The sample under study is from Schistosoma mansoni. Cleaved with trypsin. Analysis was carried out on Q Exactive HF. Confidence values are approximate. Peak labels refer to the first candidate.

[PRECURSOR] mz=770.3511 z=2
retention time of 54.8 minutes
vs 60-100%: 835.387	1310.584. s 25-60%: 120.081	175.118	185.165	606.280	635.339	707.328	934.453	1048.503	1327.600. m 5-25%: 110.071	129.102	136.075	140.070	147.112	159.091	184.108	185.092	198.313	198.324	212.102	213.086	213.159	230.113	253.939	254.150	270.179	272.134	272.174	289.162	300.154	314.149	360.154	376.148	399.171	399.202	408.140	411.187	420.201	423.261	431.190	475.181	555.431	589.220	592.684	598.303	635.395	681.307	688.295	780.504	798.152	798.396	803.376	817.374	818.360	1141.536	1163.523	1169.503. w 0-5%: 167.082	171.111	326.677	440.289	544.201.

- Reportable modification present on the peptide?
  No.

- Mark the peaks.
  120.081: F immonium, 159.091: W immonium, 175.118: y1, 212.102: b2-H2O, 213.086: b2-NH3, 230.113: b2, 272.134: y2-NH3, 289.162: y2, 360.154: b3-NH3, 420.201: y3, 475.181: b4-NH3, 589.220: b5-NH3, 606.280: y4, 688.295: b6-NH3, 707.328: y5, 817.374: y6-H2O, 818.360: y6-NH3, 835.387: y6, 934.453: y7, 1048.503: y8, 1163.523: y9, 1310.584: y10

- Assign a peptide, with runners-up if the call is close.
  1. QTFDNVQTWMNR (confidence 0.99)
Further peaks fit a co-eluting peptide: VIGEVDEYPDYIK/2 at m/z 770.38, with 147.112: y1, 213.159: b2, 270.179: b3, 423.261: y3, 635.339: y5, 798.396: y6, 1141.536: y9, 1327.600: y11